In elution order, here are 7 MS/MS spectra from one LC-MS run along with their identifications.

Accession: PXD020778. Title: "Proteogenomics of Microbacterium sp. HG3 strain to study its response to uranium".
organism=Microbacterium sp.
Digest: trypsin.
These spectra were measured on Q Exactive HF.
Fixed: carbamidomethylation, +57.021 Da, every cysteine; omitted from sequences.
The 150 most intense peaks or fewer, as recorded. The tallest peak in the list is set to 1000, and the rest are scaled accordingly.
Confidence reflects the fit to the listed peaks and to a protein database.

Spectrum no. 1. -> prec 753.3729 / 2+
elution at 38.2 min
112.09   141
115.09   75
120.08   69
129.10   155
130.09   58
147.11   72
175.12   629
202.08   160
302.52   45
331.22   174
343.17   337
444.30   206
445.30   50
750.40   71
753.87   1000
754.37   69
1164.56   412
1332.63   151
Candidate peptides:
1. SGGMTAEEIADLRR [90%]
Bonds covered: 4 of 13
Explained peaks:
- 175.12: y1
- 444.30: y3
- 331.22: y2
- 202.08: b3
- 112.09: imm R-NH3
- 445.30: y3 13C

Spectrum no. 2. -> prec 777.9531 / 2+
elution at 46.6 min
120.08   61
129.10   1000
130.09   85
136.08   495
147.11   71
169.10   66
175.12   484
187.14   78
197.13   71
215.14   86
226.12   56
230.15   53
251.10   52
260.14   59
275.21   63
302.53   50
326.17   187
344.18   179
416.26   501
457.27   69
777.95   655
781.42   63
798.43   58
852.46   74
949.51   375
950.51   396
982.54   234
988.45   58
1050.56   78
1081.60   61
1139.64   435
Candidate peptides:
1. ITELVAIRQDQLR [90%]
Bonds covered: 5 of 12
Explained peaks:
- 777.95: parent++
- 416.26: y3
- 175.12: y1
- 1139.64: b10
- 982.54: y8-NH3
- 326.17: b3-H2O
- 344.18: b3
- 215.14: b2
- 187.14: a2
- 197.13: b2-H2O
- 457.27: b4
- 1081.60: y9-NH3
- 798.43: y6-NH3

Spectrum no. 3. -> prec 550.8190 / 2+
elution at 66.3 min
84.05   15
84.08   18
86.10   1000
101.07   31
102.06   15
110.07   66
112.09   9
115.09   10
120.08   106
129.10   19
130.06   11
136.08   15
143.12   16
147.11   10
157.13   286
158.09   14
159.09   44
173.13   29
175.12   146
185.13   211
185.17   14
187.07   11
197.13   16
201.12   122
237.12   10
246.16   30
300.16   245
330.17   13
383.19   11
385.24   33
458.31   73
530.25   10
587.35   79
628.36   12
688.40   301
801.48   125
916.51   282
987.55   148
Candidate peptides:
1. IADITEVLAR [99%]
Bonds covered: 8 of 9
Explained peaks:
- 86.10: imm L/I
- 688.40: y6
- 157.13: a2
- 916.51: y8
- 300.16: b3
- 185.13: b2
- 987.55: y9
- 175.12: y1
- 801.48: y7
- 587.35: y5
- 458.31: y4
- 246.16: y2
- 102.06: imm E
- 84.05: imm E-H2O
- 158.09: y1-NH3
- 330.17: int. DIT
- 187.07: int. AD
- 112.09: imm R-NH3

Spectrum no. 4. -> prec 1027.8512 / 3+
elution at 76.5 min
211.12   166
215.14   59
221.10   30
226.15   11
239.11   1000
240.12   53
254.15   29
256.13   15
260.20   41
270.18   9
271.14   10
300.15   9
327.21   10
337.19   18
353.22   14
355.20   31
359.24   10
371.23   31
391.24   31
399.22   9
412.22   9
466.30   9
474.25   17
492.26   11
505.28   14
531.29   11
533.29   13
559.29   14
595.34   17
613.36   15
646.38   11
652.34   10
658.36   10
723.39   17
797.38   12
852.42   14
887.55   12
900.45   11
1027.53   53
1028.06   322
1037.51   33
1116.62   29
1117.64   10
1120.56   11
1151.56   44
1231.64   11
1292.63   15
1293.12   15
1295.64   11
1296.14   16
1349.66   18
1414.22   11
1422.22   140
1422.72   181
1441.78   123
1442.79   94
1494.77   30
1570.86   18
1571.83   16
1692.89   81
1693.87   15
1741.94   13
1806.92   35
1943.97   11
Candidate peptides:
1. HTPGVTGFVGNAHNPTPLRFEEAFNMLK [90%]
Bonds covered: 13 of 27
Explained peaks:
- 239.11: b2
- 1422.72: y26++ 13C
- 211.12: a2
- 1422.22: y26++
- 1692.89: y14
- 240.12: b2 13C
- 260.20: y2
- 1806.92: y15
- 391.24: y3
- 355.20: int. TPGV
- 221.10: b2-H2O
- 1494.77: y12
- 254.15: int. PGV
- 474.25: b5-H2O
- 723.39: y6
- 1296.14: y23++ 13C
- 256.13: int. TPG
- 852.42: y7
- 559.29: int. PGVTGF
- 505.28: y4
- 797.38: b8
- 1120.56: b12-H2O
- 1295.64: y23++
- 1943.97: y16
- 492.26: b5
- 652.34: y5
- 271.14: int. VGN
- 412.22: int. PGVTG
Looks chimeric with: TIVGLEPLDGGDLKIGETVK [z=2] - b2 215.14, b4 371.23, y5 533.29, y6 646.38, y8 887.55, y11 1116.62, y14 1441.78

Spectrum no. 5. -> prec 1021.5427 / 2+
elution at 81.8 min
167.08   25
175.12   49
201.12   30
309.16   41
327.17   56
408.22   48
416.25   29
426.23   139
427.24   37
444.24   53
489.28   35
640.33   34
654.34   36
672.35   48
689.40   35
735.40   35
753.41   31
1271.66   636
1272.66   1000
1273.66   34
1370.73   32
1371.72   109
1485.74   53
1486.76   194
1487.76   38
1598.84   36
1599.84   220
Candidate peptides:
1. AATTVLDVPVEAGESLGTGVR [90%]
Bonds covered: 7 of 20
Explained peaks:
- 1271.66: y13
- 426.23: b5-H2O
- 327.17: b4-H2O
- 1485.74: y15
- 444.24: b5
- 175.12: y1
- 672.35: b7
- 427.24: b5-H2O 13C
- 1598.84: y16
- 654.34: b7-H2O
- 489.28: y5
- 689.40: y7
- 1370.73: y14
- 753.41: b8-H2O
- 201.12: int. TV
- 416.25: a5

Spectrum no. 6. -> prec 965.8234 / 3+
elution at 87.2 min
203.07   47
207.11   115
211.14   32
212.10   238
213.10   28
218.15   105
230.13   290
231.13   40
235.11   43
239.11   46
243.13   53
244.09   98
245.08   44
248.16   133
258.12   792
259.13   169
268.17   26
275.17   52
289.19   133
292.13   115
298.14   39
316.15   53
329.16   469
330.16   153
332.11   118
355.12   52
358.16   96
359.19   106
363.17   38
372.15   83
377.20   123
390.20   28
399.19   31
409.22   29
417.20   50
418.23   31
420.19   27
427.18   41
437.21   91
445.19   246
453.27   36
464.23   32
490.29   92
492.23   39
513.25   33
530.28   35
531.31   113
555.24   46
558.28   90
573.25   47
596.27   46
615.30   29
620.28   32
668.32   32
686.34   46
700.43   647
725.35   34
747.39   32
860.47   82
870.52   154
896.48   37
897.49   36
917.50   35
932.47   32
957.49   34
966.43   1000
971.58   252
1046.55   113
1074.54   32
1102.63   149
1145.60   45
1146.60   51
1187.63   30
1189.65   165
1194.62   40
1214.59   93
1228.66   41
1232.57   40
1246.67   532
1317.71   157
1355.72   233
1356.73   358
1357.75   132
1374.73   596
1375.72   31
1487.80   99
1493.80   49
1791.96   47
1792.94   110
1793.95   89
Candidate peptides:
1. AWAYQQDQLPTTHPIVADITDLEAAK [99%]
Bonds covered: 14 of 25
Explained peaks:
- 258.12: b2
- 329.16: b3
- 1356.73: y13 13C
- 230.13: a2
- 1355.72: y13
- 259.13: b2 13C
- 330.16: int. DIT
- 289.19: y3
- 531.31: y5
- 1046.55: y10
- 218.15: y2
- 358.16: int. DLE
- 437.21: int. PTTH
- 372.15: int. QQD
- 860.47: y8
- 1146.60: y11 13C
- 1791.96: y17
- 1145.60: y11
- 231.13: a2 13C
- 492.23: b4
- 363.17: int. AYQ
- 896.48: y17++
- 957.49: y9-H2O
- 620.28: b5
- 747.39: y7
- 418.23: y4
- 420.19: int. YQQ
Looks chimeric with: LSDELGAGSMTGLPIIETK [z=2] - y2 248.16, b3 316.15, y3 377.20, b4 445.19, y4 490.29, b5 558.28, b7 686.34, y6 700.43, y8 870.52, y9 971.58, y11 1189.65, y12 1246.67, y13 1317.71, y14 1374.73

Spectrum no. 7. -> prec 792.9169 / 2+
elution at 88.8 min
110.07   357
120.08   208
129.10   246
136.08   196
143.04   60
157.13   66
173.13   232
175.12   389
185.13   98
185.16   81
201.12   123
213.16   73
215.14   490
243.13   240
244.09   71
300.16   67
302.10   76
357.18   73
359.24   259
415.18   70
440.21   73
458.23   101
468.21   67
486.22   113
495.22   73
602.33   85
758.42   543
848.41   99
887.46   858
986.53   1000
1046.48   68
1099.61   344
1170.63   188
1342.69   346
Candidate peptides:
1. LEGDALVEGVQDALR [99%]
Bonds covered: 10 of 14
Explained peaks:
- 986.53: y9
- 887.46: y8
- 758.42: y7
- 215.14: a2
- 175.12: y1
- 1342.69: y13
- 1099.61: y10
- 359.24: y3
- 243.13: b2
- 486.22: b5
- 458.23: a5
- 185.13: int. AL
- 602.33: y5
- 185.16: int. LV-CO
- 302.10: int. EGD
- 213.16: int. LV
- 357.18: int. GDAL
- 244.09: int. QD
- 415.18: b4
- 468.21: b5-H2O
- 300.16: b3
- 157.13: int. AL-CO